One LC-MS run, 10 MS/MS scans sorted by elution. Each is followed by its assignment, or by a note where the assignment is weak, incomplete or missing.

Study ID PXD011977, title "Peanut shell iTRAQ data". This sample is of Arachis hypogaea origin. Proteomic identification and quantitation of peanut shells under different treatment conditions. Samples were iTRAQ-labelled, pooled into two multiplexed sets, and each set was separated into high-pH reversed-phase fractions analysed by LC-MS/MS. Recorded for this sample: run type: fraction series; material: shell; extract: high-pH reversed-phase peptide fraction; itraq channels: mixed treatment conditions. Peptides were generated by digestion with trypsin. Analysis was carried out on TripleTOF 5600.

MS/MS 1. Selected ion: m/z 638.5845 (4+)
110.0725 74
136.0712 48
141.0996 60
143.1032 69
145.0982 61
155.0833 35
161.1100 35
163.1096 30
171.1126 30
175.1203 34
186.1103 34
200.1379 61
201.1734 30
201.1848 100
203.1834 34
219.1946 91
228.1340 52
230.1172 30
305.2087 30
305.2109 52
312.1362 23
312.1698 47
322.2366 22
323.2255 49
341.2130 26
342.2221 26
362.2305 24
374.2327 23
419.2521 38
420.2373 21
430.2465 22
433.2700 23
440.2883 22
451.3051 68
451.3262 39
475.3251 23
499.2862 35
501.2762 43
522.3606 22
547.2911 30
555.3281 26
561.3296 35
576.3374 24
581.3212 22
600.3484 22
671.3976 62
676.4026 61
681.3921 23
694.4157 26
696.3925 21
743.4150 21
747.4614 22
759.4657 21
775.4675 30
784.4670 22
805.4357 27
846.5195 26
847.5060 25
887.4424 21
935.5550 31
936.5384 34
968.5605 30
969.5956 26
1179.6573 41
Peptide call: K(itraq8)NEVAPGAAETPNPSLAVATPGR
Estimated confidence: 95%
Next best: -
Bonds covered: 11 of 22; Neutral mass: 2550.309 Da
Fragment assignments: y1 at 175.1203 | intact tag at 305.2109 | y3-NH3 at 312.1698 | y4 at 430.2465 | y5 at 501.2762 | y12-H2O²⁺ at 581.3212 | y6 at 600.3484 | y7 at 671.3976 | b3 at 676.4026 | y14-H2O²⁺ at 696.3925 | b4 at 775.4675 | y8 at 784.4670 | b5 at 846.5195 | y10 at 968.5605 | y12 at 1179.6573

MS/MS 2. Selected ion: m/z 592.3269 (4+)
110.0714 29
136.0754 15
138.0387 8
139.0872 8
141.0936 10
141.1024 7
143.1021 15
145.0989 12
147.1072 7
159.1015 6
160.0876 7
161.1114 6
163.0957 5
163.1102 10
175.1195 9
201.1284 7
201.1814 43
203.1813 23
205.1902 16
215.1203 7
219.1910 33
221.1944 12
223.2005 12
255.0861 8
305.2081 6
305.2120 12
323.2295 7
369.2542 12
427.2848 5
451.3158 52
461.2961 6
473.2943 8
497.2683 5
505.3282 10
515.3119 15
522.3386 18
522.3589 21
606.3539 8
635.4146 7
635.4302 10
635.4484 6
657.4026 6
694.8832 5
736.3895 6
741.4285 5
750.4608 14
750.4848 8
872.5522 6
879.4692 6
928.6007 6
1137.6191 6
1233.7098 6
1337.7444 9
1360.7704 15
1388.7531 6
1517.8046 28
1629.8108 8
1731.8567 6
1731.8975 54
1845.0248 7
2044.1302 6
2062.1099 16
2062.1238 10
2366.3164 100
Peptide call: no peptide assigned
Neutral mass: 2365.278 Da

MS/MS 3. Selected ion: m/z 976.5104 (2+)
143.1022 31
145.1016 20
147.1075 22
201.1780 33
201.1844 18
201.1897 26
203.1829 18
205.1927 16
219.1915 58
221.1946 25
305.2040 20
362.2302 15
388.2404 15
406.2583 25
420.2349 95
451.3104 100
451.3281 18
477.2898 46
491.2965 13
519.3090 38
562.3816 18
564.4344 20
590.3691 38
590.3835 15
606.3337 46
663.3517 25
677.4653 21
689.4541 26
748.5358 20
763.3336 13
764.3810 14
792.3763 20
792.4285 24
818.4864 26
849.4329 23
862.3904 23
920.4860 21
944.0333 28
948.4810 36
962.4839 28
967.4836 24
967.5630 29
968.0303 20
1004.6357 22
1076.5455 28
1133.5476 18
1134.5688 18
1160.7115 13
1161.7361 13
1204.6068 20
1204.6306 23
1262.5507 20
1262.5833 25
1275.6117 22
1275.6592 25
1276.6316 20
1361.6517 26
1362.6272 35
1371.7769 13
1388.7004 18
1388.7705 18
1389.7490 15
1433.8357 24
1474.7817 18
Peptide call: (itraq8)-TAIVEGDVVGGTC(cam)VNR selected as M+1
Estimated confidence: 99%
Next best: -
Bonds covered: 9 of 15; Neutral mass: 1951.006 Da (M+1 peak)
Fragment assignments: y3 at 388.2404 | b1 at 406.2583 | b2 at 477.2898 | a3 at 562.3816 | b3 at 590.3835 | b4 at 689.4541 | y7 at 763.3336 | y15-H2O²⁺ at 764.3810 | b5 at 818.4864 | y8 at 862.3904 | precursor-NH3²⁺ at 967.4836 | y10 at 1076.5455 | y11 at 1133.5476 | y11 iso1 at 1134.5688 | y12 at 1262.5833 | y13 at 1361.6517 | y14 at 1474.7817

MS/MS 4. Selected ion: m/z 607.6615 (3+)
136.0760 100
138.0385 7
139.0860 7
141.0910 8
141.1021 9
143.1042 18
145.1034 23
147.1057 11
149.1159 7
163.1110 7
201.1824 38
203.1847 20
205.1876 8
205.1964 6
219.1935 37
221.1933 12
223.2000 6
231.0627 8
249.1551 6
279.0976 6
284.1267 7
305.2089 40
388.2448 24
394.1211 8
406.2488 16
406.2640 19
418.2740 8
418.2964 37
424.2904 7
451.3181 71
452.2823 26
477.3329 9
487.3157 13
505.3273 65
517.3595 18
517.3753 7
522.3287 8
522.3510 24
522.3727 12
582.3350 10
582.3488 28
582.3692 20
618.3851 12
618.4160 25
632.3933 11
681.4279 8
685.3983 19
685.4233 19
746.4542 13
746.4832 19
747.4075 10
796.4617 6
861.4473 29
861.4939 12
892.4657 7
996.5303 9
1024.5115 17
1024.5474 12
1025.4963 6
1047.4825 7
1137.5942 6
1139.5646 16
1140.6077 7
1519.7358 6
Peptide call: (itraq8)-TVLQYDDVMK(itraq8) selected as M+1
Estimated confidence: 99%
Next best: -
Bonds covered: 8 of 9; Neutral mass: 1819.963 Da (M+1 peak)
Fragment assignments: Imm-Y at 136.0760 | intact tag at 305.2089 | int(YDD) at 394.1211 | b1 at 406.2640 | y1 at 451.3181 | a2 at 477.3329 | b2-H2O at 487.3157 | b2 at 505.3273 | y2 at 582.3488 | b3 at 618.4160 | y3 at 681.4279 | b4 at 746.4832 | y4 at 796.4617 | b6 at 1024.5474 | b7 at 1139.5646

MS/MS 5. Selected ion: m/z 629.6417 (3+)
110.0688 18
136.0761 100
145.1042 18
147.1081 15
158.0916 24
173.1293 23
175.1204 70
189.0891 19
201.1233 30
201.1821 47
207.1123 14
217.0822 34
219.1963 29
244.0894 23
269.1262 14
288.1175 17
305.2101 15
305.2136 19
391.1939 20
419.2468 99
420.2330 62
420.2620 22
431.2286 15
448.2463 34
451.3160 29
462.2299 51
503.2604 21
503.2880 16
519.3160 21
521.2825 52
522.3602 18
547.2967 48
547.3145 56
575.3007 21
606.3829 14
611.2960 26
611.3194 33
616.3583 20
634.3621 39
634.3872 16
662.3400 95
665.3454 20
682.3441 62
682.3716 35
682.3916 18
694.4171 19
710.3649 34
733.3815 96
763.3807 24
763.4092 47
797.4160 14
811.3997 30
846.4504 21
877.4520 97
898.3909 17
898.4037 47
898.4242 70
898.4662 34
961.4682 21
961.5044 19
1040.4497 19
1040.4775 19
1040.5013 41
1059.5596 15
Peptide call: (itraq8)-NQYSQDLASLASER selected as M+1
Estimated confidence: 99%
Next best: -
Bonds covered: 12 of 13; Neutral mass: 1885.903 Da (M+1 peak)
Fragment assignments: Imm-Y at 136.0761 | y1-NH3 at 158.0916 | y1 at 175.1204 | int(ASE) at 288.1175 | intact tag at 305.2136 | y3 at 391.1939 | b1 at 419.2468 | y4 at 462.2299 | a2 at 519.3160 | b2 at 547.3145 | y5 at 575.3007 | y6 at 662.3400 | a3 at 682.3916 | b3 at 710.3649 | y7 at 733.3815 | b4 at 797.4160 | y8 at 846.4504 | y9 at 961.5044 | b6 at 1040.5013

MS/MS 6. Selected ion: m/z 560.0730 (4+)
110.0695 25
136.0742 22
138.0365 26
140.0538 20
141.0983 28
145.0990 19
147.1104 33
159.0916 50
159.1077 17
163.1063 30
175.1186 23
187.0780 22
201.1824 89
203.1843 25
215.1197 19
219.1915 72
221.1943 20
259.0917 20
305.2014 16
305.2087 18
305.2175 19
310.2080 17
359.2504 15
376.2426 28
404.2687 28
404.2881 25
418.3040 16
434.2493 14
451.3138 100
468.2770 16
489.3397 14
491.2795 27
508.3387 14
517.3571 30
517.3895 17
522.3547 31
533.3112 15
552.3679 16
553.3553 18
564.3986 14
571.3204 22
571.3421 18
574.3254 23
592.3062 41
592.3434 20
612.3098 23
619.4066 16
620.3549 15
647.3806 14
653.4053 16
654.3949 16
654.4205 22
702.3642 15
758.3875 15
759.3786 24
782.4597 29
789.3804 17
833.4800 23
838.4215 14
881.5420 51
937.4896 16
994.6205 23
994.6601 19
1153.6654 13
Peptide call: (itraq8)-VLHQVLLNN(deam)FTTTK(itraq8)
Estimated confidence: 35%
Next best: (itraq8)-VLHQVLLNNFTTTK(itraq8) selected as M+1 - 25%; (itraq8)-VLHQVLLN(deam)NFTTTK(itraq8) - 25%
The 1 Da shift has two readings: isotope or deamidation.
Neutral mass: 2236.263 Da
Fragment assignments, assuming the first: Imm-H at 110.0695 | intact tag at 305.2087 | b1 at 404.2881 | y1 at 451.3138 | b2 at 517.3571 | y2 at 552.3679 | y12³⁺ at 574.3254 | y3 at 653.4053 | b3 at 654.4205 | b4 at 782.4597 | b5 at 881.5420 | b6 at 994.6205

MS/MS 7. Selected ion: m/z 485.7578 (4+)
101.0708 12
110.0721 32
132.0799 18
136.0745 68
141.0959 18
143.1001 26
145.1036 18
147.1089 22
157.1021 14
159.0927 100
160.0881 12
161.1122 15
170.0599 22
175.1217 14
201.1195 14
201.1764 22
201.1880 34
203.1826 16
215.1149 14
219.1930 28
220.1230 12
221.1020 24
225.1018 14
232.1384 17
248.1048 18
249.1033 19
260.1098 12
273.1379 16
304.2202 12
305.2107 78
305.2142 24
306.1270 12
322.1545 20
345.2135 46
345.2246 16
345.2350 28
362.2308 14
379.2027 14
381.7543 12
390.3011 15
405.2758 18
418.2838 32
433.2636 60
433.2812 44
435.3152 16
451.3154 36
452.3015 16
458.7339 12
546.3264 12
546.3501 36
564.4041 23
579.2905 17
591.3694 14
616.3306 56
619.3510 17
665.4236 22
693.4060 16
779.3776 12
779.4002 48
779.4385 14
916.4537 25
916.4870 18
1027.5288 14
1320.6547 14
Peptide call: (itraq8)-QWYLQHYGVDIGR selected as M+1
Estimated confidence: 98%
Next best: -
Bonds covered: 9 of 12; Neutral mass: 1939.002 Da (M+1 peak)
Fragment assignments: Imm-Q at 101.0708 | Imm-H at 110.0721 | Imm-Y at 136.0745 | Imm-W at 159.0927 | y1 at 175.1217 | y2-NH3 at 215.1149 | y2 at 232.1384 | intact tag at 305.2107 | y3 at 345.2246 | int(LQH) at 379.2027 | a1 at 405.2758 | b1 at 433.2636 | y8²⁺ at 458.7339 | y10²⁺ at 579.2905 | a2 at 591.3694 | y6 at 616.3306 | b2 at 619.3510 | y7 at 779.4002 | y8 at 916.4537 | y9-NH3 at 1027.5288 | y11 at 1320.6547

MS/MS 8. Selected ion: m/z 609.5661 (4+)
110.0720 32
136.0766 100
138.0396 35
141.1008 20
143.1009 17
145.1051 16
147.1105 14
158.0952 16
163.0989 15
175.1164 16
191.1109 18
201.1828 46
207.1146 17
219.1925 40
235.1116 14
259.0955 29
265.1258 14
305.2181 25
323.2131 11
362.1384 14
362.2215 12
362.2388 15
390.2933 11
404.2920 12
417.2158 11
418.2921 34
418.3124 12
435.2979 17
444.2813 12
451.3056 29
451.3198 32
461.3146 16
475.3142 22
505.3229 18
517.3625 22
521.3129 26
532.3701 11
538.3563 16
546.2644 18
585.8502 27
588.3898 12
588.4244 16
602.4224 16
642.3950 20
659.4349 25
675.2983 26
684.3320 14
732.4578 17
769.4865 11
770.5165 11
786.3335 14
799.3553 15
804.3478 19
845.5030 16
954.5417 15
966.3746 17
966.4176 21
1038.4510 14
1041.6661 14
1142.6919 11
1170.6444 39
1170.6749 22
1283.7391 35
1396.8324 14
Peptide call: (itraq8)-RVPLVGDELIAYEEEQNR selected as M+1
Estimated confidence: 99%
Next best: -
Bonds covered: 12 of 17; Neutral mass: 2434.235 Da (M+1 peak)
Fragment assignments: Imm-Y at 136.0766 | y1-NH3 at 158.0952 | y1 at 175.1164 | y4-NH3²⁺ at 265.1258 | y3 at 417.2158 | b5²⁺ at 435.2979 | b1 at 461.3146 | b7²⁺ at 521.3129 | a2 at 532.3701 | y4 at 546.2644 | b8²⁺ at 585.8502 | b9²⁺ at 642.3950 | y5 at 675.2983 | b4 at 770.5165 | y6-H2O at 786.3335 | y6 at 804.3478 | y8 at 1038.4510 | b7 at 1041.6661 | a8 at 1142.6919 | b8 at 1170.6749 | b9 at 1283.7391 | b10 at 1396.8324

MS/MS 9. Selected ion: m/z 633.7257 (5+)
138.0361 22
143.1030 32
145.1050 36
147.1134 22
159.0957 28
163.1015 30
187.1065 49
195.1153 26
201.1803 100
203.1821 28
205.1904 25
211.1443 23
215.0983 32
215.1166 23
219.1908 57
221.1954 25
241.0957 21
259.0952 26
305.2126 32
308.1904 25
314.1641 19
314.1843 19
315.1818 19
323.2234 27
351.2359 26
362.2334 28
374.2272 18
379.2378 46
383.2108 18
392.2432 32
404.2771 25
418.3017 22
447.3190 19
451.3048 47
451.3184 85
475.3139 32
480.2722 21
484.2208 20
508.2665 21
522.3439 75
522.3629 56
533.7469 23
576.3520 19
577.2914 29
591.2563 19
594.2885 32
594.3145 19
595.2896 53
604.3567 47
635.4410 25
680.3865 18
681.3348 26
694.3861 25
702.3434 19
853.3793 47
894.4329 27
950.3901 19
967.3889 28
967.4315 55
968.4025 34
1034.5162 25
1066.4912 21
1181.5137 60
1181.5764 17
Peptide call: (itraq8)-SSDSGDNVDVVVPPLAESIADGTLAK(itraq8)
Estimated confidence: 90%
Next best: -
Bonds covered: 10 of 25; Neutral mass: 3163.592 Da
Fragment assignments: intact tag at 305.2126 | int(PPLA) at 379.2378 | b1 at 392.2432 | y1 at 451.3184 | y2 at 522.3629 | b3 at 594.3145 | y3 at 635.4410 | b4 at 681.3348 | b6 at 853.3793 | b7-NH3 at 950.3901 | b7 at 967.4315 | b8 at 1066.4912 | b9 at 1181.5137

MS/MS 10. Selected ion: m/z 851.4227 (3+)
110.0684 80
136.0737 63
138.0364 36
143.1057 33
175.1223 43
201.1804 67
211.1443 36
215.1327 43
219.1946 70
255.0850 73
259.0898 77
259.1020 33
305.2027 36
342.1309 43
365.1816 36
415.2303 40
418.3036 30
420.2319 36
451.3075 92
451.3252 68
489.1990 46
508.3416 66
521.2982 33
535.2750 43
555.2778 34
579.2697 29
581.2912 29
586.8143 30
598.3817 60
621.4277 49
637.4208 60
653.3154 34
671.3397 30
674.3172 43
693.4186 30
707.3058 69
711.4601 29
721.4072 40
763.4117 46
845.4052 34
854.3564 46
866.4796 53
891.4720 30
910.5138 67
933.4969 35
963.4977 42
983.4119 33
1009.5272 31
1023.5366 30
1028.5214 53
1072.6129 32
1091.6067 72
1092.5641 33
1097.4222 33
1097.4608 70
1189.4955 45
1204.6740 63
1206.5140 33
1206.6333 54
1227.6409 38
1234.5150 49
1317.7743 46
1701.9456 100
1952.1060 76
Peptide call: (itraq8)-DDGDFENHLIQSIAEFIQR selected as M+1
Estimated confidence: 99%
Next best: -
Bonds covered: 12 of 18; Neutral mass: 2551.246 Da (M+1 peak)
Fragment assignments: Imm-H at 110.0684 | y1 at 175.1223 | b1 at 420.2319 | b2 at 535.2750 | b9²⁺ at 674.3172 | b4 at 707.3058 | y6 at 763.4117 | precursor-NH3³⁺ at 845.4052 | b5 at 854.3564 | y8 at 963.4977 | b6 at 983.4119 | y9 at 1091.6067 | b7 at 1097.4608 | y10 at 1204.6740 | a8 at 1206.5140 | b8 at 1234.5150 | y11 at 1317.7743